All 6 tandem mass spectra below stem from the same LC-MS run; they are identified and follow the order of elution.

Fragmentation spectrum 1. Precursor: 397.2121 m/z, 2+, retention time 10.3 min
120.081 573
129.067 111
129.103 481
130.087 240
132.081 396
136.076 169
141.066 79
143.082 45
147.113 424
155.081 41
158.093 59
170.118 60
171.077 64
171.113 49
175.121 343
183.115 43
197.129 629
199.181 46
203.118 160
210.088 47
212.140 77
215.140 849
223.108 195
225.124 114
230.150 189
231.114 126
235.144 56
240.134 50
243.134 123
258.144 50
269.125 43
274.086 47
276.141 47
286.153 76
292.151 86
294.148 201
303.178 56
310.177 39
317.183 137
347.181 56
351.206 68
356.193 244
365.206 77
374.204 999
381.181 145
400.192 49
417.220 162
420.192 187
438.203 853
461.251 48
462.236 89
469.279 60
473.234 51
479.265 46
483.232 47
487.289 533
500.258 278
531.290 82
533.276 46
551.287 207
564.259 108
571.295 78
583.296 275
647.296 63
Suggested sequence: ELIGSM(ox)K (very strong, 99%)
Mods: oxidation on M6
Protein: U3 small nucleolar RNA-associated protein 18 homolog (UTP18, Q9Y5J1)
Residues: 374-380
Observed mass: 792.410 Da
Peak identities:
- 129.103: y1-18
- 130.087: y1-17
- 147.113: y1
- 215.140: a2
- 225.124: b2-18
- 230.150: y2-64
- 240.134: internal-IGS-18
- 243.134: b2
- 258.144: internal-IGS
- 276.141: y2-18
- 294.148: y2
- 317.183: y3-64
- 374.204: y4-64
- 381.181: y3
- 420.192: y4-18
- 438.203: y4
- 487.289: y5-64
- 533.276: y5-18
- 551.287: y5

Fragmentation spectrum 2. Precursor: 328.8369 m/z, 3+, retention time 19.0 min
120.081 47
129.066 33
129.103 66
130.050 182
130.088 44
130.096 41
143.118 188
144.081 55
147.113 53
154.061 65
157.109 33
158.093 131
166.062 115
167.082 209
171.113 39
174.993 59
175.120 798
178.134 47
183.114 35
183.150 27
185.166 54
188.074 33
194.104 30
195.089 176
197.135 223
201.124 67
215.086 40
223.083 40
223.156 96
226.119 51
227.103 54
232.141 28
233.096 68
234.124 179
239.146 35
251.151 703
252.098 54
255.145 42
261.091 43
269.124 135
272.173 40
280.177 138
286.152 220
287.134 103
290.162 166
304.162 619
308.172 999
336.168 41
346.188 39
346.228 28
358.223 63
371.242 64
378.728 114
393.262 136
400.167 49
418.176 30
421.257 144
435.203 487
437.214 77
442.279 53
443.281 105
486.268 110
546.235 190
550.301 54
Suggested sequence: LHGLEMER (very strong, 99%)
Mods: none
Protein: Kinesin-like protein KIFC1 (KIFC1, Q9BW19)
Residues: 290-297
Observed mass: 983.489 Da
Peak identities:
- 143.118: internal-GL-28
- 157.109: y1-18
- 158.093: y1-17
- 171.113: internal-GL
- 175.120: y1
- 195.089: internal-HG
- 223.156: a2
- 233.096: internal-EM-28
- 251.151: b2
- 261.091: internal-EM
- 280.177: a3
- 286.152: y2-18
- 287.134: y2-17
- 290.162: b3-18
- 304.162: y2
- 308.172: b3
- 393.262: a4
- 418.176: y3-17
- 421.257: b4
- 435.203: y3
- 437.214: internal-HGLE
- 546.235: y4-18
- 550.301: b5

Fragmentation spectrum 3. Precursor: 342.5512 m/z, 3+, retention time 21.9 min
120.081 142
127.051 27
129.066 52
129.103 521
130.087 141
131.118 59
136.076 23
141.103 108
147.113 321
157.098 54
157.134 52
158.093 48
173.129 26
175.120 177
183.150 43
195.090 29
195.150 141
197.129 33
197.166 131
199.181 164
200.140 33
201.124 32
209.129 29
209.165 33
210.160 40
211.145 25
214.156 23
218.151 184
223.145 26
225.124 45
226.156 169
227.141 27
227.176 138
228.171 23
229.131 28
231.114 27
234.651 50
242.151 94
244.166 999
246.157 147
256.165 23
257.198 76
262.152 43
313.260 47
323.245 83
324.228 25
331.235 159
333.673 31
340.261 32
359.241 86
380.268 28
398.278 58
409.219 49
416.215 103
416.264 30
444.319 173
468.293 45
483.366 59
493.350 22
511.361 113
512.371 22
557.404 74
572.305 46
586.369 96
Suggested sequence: KVLLGVGDPK (very strong, 99%)
Mods: none
Protein: Nucleolar protein 56 (NOP56, O00567)
Residues: 90-99
Observed mass: 1024.632 Da
Peak identities:
- 129.103: y1-18
- 130.087: y1-17
- 147.113: y1
- 210.160: b2-18
- 211.145: b2-17
- 226.156: y2-18
- 227.141: y2-17
- 228.171: b2
- 244.166: y2
- 313.260: a3
- 323.245: b3-18
- 324.228: b3-17
- 416.215: y4
- 483.366: a5
- 493.350: b5-18
- 511.361: b5
- 572.305: y6

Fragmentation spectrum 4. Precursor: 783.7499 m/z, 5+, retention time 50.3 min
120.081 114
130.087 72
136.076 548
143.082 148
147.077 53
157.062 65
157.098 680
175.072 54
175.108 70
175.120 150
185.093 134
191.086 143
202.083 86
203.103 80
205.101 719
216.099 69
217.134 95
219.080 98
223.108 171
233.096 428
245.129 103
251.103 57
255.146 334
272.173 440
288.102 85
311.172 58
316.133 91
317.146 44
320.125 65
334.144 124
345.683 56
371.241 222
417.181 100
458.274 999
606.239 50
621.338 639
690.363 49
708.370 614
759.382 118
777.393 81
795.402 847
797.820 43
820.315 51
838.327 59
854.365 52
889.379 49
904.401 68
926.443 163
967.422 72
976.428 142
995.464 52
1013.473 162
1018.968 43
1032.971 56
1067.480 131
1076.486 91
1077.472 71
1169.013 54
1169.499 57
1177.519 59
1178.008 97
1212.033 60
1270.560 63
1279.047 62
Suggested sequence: TMTTNSSDPFLNSGTYHSRDESTDSGLSMSSYSVPR (strong, 90%)
Mods: none
Protein: Transcriptional coactivator YAP1 (YAP1, P46937)
Residues: 376-411
Observed mass: 3913.713 Da
Peak identities:
- 120.081: immonium F
- 136.076: immonium Y
- 147.077: internal-SS-28
- 157.062: internal-SS-18
- 175.072: internal-SS
- 175.108: internal-TT-28
- 175.120: y1
- 185.093: internal-TT-18
- 191.086: internal-SM-28
- 202.083: internal-NS
- 203.103: internal-TT
- 205.101: a2
- 216.099: internal-TN
- 217.134: internal-PF-28
- 219.080: internal-SM
- 223.108: internal-SY-28
- 233.096: b2
- 245.129: internal-PF
- 251.103: internal-SY
- 255.146: y2-17
- 272.173: y2
- 311.172: y5^2
- 316.133: b3-18
- 317.146: internal-TTN
- 334.144: b3
- 345.683: y6-18^2
- 371.241: y3
- 417.181: b4-18
- 458.274: y4
- 621.338: y5
- 690.363: y6-18
- 708.370: y6
- 777.393: y7-18
- 795.402: y7
- 820.315: b8-18
- 838.327: b8
- 926.443: y8
- 995.464: y9-18
- 1013.473: y9
- 1177.519: b11-18

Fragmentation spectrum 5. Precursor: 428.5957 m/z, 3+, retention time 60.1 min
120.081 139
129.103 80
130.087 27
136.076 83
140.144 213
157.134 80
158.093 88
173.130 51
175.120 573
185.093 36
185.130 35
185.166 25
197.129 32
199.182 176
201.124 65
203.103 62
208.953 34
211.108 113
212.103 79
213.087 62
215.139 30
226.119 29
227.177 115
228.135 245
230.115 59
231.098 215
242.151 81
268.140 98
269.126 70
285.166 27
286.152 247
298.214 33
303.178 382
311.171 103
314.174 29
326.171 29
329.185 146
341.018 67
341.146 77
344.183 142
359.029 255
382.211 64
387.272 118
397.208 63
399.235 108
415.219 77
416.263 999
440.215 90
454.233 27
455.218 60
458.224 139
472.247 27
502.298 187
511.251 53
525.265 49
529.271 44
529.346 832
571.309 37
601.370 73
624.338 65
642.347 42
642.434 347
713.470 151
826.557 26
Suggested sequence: VQTEIALLLQR (very strong, 99%)
Mods: none
Protein: Mitogen-activated protein kinase kinase kinase 7 (MAP3K7, O43318)
Residues: 536-546
Observed mass: 1282.765 Da
Peak identities:
- 157.134: internal-IA-28
- 158.093: y1-17
- 175.120: y1
- 185.130: internal-IA
- 199.182: internal-LL-28
- 203.103: internal-TE-28
- 211.108: b2-17
- 212.103: internal-QT-18
- 213.087: internal-TE-18
- 227.177: internal-LL
- 228.135: b2
- 230.115: internal-QT
- 231.098: internal-TE
- 242.151: internal-LQ
- 285.166: y2-18
- 286.152: y2-17
- 298.214: internal-IAL
- 303.178: y2
- 311.171: b3-18
- 314.174: internal-EIA
- 326.171: internal-TEI-18
- 329.185: b3
- 344.183: internal-TEI
- 399.235: y3-17
- 415.219: internal-TEIA
- 416.263: y3
- 440.215: b4-18
- 458.224: b4
- 529.346: y4
- 571.309: b5
- 624.338: b6-18
- 642.347: b6
- 642.434: y5
- 713.470: y6
- 826.557: y7

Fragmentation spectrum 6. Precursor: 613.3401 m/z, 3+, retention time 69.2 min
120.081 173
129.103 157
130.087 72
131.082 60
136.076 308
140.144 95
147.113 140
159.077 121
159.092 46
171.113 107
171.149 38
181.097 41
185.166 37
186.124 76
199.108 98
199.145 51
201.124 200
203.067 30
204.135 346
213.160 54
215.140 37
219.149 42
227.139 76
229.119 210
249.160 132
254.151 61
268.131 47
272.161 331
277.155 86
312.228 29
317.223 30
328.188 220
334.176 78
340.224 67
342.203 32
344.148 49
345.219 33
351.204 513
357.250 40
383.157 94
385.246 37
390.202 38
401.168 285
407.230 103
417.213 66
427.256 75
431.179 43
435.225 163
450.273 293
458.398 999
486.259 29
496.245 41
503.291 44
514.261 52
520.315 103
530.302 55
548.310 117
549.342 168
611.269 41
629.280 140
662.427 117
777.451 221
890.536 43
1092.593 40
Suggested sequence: TGLYLPTSDIDLVVFGK (very strong, 99%)
Mods: none
Observed mass: 1836.998 Da
Peak identities:
- 120.081: immonium F
- 129.103: y1-18
- 130.087: y1-17
- 131.082: a2
- 136.076: immonium Y
- 147.113: y1
- 159.077: b2
- 171.113: internal-GL
- 171.149: internal-VV-28
- 181.097: internal-PT-18
- 185.166: internal-LV-28
- 186.124: y2-18
- 199.108: internal-PT
- 199.145: internal-VV
- 201.124: internal-DI-28
- 203.067: internal-SD
- 204.135: y2
- 213.160: internal-LV
- 229.119: internal-DI
- 249.160: internal-LY-28
- 254.151: b3-18
- 272.161: b3
- 277.155: internal-LY
- 312.228: internal-LVV
- 328.188: internal-DLV
- 334.176: y3-17
- 342.203: internal-IDL
- 344.148: internal-DID
- 351.204: y3
- 401.168: internal-PTSD
- 407.230: a4
- 417.213: b4-18
- 427.256: internal-DLVV
- 431.179: internal-SDID
- 435.225: b4
- 450.273: y4
- 503.291: y9^2
- 520.315: a5
- 530.302: b5-18
- 548.310: b5
- 549.342: y5
- 629.280: internal-PTSDID
- 662.427: y6
- 777.451: y7
- 890.536: y8
- 1092.593: y10

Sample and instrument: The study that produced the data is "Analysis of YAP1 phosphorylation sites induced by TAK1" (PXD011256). Organism(s): Homo sapiens. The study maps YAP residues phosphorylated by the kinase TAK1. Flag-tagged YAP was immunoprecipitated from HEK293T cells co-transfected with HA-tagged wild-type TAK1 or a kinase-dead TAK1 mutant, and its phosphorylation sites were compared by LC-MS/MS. Recorded for this sample: strain: HEK293T; material: cells; genotype: Flag-YAP with HA-TAK1 overexpression; extract: anti-Flag immunoprecipitate (YAP). Proteolysis was carried out with trypsin. Tandem mass spectra were obtained on LTQ Orbitrap Elite by means of HCD fragmentation.